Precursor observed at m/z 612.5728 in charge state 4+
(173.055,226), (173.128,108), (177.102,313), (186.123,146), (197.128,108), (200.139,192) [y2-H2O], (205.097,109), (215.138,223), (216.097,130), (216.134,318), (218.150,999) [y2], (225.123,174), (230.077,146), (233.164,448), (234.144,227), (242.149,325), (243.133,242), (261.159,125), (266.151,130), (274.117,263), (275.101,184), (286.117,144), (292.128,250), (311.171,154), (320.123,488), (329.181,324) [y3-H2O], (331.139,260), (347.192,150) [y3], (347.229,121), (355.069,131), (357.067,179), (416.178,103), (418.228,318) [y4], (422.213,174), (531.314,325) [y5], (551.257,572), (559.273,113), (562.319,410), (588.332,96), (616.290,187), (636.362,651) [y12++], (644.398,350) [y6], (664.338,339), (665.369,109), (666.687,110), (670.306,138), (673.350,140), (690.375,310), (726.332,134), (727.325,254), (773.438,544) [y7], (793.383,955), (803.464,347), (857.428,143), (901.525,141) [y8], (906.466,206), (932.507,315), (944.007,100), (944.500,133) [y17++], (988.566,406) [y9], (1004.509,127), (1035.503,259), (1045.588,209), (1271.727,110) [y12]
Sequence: NGFIQSLK(cm)DDPSVSKEILAEAK (confidence 0.35)

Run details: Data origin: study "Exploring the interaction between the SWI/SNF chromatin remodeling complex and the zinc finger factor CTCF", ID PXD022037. Derived from Homo sapiens. The sample was digested using trypsin. MS2 spectra: HCD, acquired on Q Exactive HF.